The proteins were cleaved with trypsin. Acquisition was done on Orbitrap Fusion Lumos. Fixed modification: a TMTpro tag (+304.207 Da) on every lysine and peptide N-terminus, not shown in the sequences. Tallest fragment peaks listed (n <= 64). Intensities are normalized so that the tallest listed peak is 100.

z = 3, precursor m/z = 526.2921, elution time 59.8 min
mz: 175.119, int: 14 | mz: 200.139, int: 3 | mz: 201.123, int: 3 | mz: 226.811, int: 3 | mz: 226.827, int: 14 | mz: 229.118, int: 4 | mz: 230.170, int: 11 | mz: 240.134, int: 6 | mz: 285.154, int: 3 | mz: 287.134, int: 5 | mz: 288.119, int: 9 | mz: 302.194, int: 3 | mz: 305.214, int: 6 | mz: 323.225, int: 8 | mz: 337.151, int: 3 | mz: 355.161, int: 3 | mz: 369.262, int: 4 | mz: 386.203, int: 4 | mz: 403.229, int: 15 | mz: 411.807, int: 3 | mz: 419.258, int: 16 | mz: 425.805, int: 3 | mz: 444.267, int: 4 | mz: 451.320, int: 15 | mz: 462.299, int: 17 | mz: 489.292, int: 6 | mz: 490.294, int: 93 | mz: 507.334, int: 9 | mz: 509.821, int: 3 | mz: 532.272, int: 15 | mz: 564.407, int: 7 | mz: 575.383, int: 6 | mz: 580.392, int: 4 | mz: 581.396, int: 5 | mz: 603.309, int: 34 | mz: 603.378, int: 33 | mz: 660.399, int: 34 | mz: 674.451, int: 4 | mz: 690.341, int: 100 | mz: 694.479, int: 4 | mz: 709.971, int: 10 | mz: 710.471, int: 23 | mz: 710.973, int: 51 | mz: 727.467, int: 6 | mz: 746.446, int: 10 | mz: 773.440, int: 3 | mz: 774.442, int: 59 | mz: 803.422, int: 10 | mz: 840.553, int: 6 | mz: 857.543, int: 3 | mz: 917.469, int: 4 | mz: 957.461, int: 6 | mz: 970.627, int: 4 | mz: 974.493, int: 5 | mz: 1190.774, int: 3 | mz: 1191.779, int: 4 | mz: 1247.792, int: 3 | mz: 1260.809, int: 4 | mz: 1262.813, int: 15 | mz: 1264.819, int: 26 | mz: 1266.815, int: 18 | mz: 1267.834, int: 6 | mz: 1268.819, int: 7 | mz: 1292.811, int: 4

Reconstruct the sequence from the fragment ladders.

The uncharged mass of the precursor at m/z 526.2921 (3+) is 1575.854 Da.

y series, read from the C-terminus, starting from water plus a proton (19.018):
y1 175.119: +156.101 = R
y3 403.229: +228.110 = possibly D + L/I, or E + V, or M + P
y4 532.272: +129.043 = E
y5 603.309: +71.037 = A
y6 690.341: +87.032 = S
y7 803.422: +113.081 = L/I
y8 917.469: +114.047 = N
y9 974.493: +57.024 = G
Difference between MH+ and the last y ion: 602.37 = a gap that this step does not resolve

Reading from the N-terminal end, the b series starts at a proton (1.007):
b(n) 419.258: +418.251 = perhaps N, or G + G, after taking off the terminal +304.21
b(n) 490.294: +71.036 = A
b(n) 603.378: +113.084 = L/I
b(n) 660.399: +57.021 = G
b(n) 774.442: +114.043 = N

Result: [418.251]ALGNLSAE[228.110]R, incomplete where a mass is shown. Read L as L or I.

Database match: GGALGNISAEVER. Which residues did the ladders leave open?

[TMTpro]-GG weighs 418.250, for the gap of 418.251.
VE weighs 228.111, for the gap of 228.110.
Its calculated mass is 1575.854 Da, and the precursor gives 1575.854.

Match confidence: 0.99
Fragment matches:
mz,ion
175.119,y1
201.123,internal-IS
229.118,internal-EV
285.154,internal-LGN
287.134,y2-NH3
288.119,internal-SAE
305.214,whole tag
386.203,y3-NH3
403.229,y3
419.258,b2
462.299,a3
490.294,b3
532.272,y4
575.383,a4
603.309,y5
603.378,b4
660.399,b5
690.341,y6
746.446,a6
774.442,b6
803.422,y7
917.469,y8
957.461,y9-NH3
974.493,y9